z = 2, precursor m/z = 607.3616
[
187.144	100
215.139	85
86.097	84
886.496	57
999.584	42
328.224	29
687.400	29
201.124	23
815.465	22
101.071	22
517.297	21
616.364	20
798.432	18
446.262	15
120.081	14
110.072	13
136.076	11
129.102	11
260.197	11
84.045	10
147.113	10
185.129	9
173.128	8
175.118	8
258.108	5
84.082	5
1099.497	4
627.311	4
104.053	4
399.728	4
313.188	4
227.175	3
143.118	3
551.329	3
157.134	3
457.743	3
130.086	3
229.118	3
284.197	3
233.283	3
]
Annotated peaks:
y1 +K 147.113
y2 +L 260.197
y4 +GE 446.262
y5 +A 517.297
y6 +V 616.364
y7 +A 687.400
y8 +Q 815.465
y9 +A 886.496
y10 +L 999.584
b2 +TL 215.139
b3 +L 328.224
y1-H2O 129.102
y1-NH3 130.086
y8-NH3 798.432
y8-NH3^2 399.728
a2 187.144
internal LA-CO 157.134
internal LA 185.129
internal LL 227.175
internal AGE 258.108
internal LAQ 313.188
imm. E-H2O 84.045
imm. K-NH3 84.082
imm. L/I 86.097
imm. Q 101.071
Putative IDs:
#1 TLLAQAVAGELK (high)
Molecular formula: C54H96N14O17
Monoisotopic mass: 1212.7078 Da
Precursor mass error: +0.7 ppm
Intensity explained: 85%
Bonds covered: 9 of 11
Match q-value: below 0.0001
Measured neutral mass: 1212.709 Da
Stretches of unproven order: T1-L2, G9-E10

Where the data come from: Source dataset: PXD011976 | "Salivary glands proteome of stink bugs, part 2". Sample organism: Nezara viridula. The sample: material: salivary glands; sex and stage: mature female; extract: soluble protein extract, trypsin digest. enzyme=trypsin. The instrument in this experiment was Q Exactive Plus.